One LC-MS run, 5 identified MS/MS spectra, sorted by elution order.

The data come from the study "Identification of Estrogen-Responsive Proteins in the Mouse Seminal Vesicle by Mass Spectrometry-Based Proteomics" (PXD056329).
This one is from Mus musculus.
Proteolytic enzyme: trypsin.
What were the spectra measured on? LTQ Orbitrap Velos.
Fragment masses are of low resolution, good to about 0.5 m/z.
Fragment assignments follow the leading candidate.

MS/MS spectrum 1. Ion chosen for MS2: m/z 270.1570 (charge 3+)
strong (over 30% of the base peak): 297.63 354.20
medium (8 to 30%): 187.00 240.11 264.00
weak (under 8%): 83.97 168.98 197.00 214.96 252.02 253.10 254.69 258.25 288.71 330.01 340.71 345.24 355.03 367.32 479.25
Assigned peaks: 479.25 (y(4)), 240.11 (y(4)^2), 297.63 (y(5)^2 +D), 354.20 (y(6)^2 +L), 214.96 (b(2) +TL), 330.01 (b(3) +D), 288.71 (y(5)-18^2), 345.24 (y(6)-18^2), 187.00 (a(2)), 264.00 (parent-18^3)
What it could be: {"TLDGFKK": 0.98}
Modifications: none
Elemental formula: C37H61N9O11
Calculated monoisotopic mass: 807.4491 Da
Precursor mass error: +0.1 ppm

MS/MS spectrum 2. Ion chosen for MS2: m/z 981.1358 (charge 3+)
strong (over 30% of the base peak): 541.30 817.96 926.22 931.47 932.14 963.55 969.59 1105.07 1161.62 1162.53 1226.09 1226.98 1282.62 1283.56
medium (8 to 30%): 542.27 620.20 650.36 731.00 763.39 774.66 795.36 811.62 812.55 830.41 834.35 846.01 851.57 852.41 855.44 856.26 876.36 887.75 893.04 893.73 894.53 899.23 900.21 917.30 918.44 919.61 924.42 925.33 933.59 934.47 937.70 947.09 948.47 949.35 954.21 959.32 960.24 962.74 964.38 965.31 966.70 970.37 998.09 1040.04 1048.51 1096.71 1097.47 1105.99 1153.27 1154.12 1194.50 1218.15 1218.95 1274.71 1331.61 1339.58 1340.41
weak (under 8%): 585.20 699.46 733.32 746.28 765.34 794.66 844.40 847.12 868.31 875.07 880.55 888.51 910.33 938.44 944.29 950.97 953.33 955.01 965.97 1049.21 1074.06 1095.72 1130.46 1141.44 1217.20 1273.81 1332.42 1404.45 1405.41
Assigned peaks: 620.20 (y(5)), 733.32 (y(6) +L), 932.14 (y(15)^2), 1218.15 (y(20)^2), 765.34 (b(7)), 746.28 (b(13)^2), 876.36 (b(15)^2 +M(ox)L), 998.09 (b(17)^2 +DQ), 1048.51 (b(18)^2 +T), 1105.07 (b(19)^2 +L), 1161.62 (b(20)^2 +L), 1226.09 (b(21)^2 +E), 817.96 (b(21)^3), 1339.58 (b(23)^2 +LN), 1217.20 (b(21)-18^2)
What it could be: {"VAHAKEENLSM(ox)HQM(ox)LDQTLLELNNM": 0.98}
Modifications: oxidation on M11 and oxidation on M14
Elemental formula: C122H201N35O43S3
Calculated monoisotopic mass: 2940.3780 Da
Precursor mass error: +2.6 ppm

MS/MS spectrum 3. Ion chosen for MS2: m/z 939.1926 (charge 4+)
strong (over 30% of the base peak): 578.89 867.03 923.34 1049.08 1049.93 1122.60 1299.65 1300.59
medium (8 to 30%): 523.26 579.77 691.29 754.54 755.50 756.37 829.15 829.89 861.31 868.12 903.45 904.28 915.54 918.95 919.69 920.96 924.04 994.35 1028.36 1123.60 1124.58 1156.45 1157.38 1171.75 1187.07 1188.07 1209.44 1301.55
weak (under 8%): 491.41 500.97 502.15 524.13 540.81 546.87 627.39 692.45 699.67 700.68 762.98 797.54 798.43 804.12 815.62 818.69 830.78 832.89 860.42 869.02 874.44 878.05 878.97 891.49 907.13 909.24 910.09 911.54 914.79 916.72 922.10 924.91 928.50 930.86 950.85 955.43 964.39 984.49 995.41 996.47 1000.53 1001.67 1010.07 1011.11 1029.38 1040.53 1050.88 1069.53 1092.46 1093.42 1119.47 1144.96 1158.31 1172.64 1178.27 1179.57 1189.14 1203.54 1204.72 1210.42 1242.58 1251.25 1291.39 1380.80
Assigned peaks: 754.54 (y(12)^2), 1049.08 (y(17)^2), 1122.60 (y(18)^2 +F), 1187.07 (y(19)^2 +E), 1299.65 (y(21)^2 +PQ), 867.03 (y(21)^3), 1171.75 (y(29)^3), 1209.44 (y(30)^3 +L), 691.29 (b(6)), 891.49 (b(8) +LS), 1028.36 (b(9) +H), 1156.45 (b(10) +Q), 578.89 (b(10)^2), 829.89 (b(14)^2), 919.69 (b(16)-18^2), 692.45 (b(6) iso1), 1029.38 (b(9) iso1), 1157.38 (b(10) iso1)
What it could be: {"KLC(cam)M(ox)AALSHQPQEFPTYVEPTNDEIC(cam)EAFRR": 0.99}
Modifications: carbamidomethylation on C3, oxidation on M4 and carbamidomethylation on C26
Elemental formula: C162H249N45O52S3
Calculated monoisotopic mass: 3752.7385 Da
Precursor mass error: +0.7 ppm

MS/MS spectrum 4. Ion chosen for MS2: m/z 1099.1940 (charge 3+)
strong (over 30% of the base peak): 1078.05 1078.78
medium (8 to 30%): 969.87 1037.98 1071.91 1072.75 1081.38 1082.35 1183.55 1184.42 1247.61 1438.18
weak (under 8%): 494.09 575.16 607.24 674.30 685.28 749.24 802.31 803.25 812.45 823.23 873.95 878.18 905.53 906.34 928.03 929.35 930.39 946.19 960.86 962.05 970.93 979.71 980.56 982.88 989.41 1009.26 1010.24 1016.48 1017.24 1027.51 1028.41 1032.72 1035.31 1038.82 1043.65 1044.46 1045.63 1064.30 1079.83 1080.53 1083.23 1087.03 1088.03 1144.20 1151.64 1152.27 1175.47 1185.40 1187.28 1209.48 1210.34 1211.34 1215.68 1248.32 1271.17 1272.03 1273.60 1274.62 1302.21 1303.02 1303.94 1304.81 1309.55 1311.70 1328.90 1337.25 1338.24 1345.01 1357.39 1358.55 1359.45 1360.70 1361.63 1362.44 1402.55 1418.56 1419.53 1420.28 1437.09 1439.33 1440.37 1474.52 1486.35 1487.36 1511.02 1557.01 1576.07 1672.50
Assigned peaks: 494.09 (y(4)), 607.24 (y(5) +L), 749.24 (y(7) +AA), 878.18 (y(8) +E), 1009.26 (y(9) +M), 1080.53 (y(10) +A), 969.87 (y(17)^2), 1183.55 (y(21)^2), 1247.61 (y(22)^2 +K), 1037.98 (y(27)^3), 575.16 (b(5)), 674.30 (b(6) +V), 802.31 (b(7) +Q), 1082.35 (y(19)-18^2), 803.25 (b(7) iso1), 1010.24 (y(9) iso1)
What it could be: {"ALFQDVQKPSQDEWGKTQEAMEAALAM(ox)EK": 0.99}
Modifications: oxidation on M27
Elemental formula: C142H223N37O49S2
Calculated monoisotopic mass: 3294.5537 Da
Precursor mass error: +2.0 ppm

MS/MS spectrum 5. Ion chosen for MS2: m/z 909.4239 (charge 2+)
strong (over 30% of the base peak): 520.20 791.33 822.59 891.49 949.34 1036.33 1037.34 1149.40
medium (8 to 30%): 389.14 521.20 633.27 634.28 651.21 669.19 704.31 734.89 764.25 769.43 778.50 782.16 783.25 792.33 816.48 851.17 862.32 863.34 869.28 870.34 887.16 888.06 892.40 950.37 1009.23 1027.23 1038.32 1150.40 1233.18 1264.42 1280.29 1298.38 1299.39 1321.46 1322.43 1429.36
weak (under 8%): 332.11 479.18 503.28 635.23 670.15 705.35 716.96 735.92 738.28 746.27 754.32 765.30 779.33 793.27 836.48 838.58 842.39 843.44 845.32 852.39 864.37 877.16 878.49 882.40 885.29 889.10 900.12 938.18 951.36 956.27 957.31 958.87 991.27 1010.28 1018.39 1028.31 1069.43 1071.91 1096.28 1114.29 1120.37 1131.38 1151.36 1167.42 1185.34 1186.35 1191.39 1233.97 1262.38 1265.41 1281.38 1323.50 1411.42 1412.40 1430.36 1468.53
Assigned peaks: 669.19 (y(5)), 782.16 (y(6) +L), 869.28 (y(7) +S), 949.34 (b(8)), 1036.33 (b(9) +S), 1149.40 (b(10) +L), 1411.42 (b(12) +M(ox)D), 389.14 (y(3)-18), 651.21 (y(5)-18), 764.25 (y(6)-18), 1018.39 (b(9)-18), 1131.38 (b(10)-18), 670.15 (y(5) iso1), 783.25 (y(6) iso1), 870.34 (y(7) iso1), 950.37 (b(8) iso1), 1037.34 (b(9) iso1), 1150.40 (b(10) iso1), 1412.40 (b(12) iso1)
What it could be: {"M(ox)EEDKSRGSLM(ox)DFIK": 0.98}
Modifications: oxidation on M1 and oxidation on M11
Elemental formula: C75H124N20O28S2
Calculated monoisotopic mass: 1816.8335 Da
Precursor mass error: -0.2 ppm